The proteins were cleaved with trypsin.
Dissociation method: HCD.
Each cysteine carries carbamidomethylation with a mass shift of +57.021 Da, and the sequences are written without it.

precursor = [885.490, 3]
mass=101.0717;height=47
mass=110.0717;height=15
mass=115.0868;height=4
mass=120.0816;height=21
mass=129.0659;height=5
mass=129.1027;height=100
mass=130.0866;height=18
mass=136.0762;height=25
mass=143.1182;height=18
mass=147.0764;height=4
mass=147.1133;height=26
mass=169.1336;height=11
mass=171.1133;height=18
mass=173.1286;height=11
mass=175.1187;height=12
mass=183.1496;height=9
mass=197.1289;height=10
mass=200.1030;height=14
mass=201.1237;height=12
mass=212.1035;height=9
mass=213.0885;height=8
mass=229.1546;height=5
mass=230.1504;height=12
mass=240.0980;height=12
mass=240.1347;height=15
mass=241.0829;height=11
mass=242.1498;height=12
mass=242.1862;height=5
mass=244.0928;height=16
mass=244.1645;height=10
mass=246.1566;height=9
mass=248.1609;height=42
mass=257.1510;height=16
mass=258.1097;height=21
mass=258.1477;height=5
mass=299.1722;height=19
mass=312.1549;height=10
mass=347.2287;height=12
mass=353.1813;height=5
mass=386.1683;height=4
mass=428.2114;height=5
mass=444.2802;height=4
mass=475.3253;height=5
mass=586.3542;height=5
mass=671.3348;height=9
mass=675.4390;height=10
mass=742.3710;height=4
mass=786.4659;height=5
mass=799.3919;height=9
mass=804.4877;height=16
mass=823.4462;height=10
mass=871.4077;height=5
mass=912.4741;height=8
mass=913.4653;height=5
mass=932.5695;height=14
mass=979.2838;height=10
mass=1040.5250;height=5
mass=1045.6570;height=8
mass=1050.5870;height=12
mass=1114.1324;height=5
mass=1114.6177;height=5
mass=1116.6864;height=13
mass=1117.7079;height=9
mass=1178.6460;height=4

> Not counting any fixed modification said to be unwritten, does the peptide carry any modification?
No reportable modification.

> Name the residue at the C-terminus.
K = lysine.

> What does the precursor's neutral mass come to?
M = (m/z − 1.00728) × 3 = 2653.448 Da.

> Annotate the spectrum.
y1 +K (147.1133), y2 +T (248.1609), y3 +V (347.2287), y4 +K (475.3253), y6 +SL (675.4390), y7 +E (804.4877), y8 +K (932.5695), y9 +L (1045.6570), y10 +A (1116.6864), y19(2+) (1114.1324), y20(2+) +E (1178.6460), b2 +VA (171.1133), b3 +Q (299.1722), b4 +E (428.2114), b6 +KD (671.3348), b7 +Q (799.3919), b8 +L (912.4741), b9 +Q (1040.5250), y1-H2O (129.1027), y1-NH3 (130.0866), y2-H2O (230.1504), y7-H2O (786.4659), a2 (143.1182), int. QEQ (386.1683), Q immonium (101.0717)

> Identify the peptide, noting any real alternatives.
  VAQEKDQLQEQLQALKESLKVTK, probability 0.90

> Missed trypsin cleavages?
Uncut after K5, K16 and K20; total 3.

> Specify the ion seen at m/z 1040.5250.
m/z 1040.5250 is identified as b9, representing the first 9 residues (VAQEKDQLQ), charge 1+.

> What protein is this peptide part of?
Nuclear mitotic apparatus protein 1 (NUMA1, Q14980), residues 693 to 715.

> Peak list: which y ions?
y1, y2, y3, y4, y6, y7, y8, y9, y10, y19 and y20.